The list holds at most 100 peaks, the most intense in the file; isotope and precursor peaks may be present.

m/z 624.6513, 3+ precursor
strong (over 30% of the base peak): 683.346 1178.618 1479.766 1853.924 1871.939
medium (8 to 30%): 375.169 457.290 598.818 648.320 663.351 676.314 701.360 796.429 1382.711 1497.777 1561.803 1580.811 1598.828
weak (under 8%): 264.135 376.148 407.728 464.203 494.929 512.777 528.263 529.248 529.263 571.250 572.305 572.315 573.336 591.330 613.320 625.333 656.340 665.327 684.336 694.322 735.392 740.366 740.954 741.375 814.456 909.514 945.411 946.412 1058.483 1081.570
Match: unassigned
Observed mass: 1870.932 Da

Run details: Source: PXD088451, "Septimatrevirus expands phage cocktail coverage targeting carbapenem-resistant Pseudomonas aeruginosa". Enzymatic digestion was performed using trypsin. The instrument was timsTOF HT.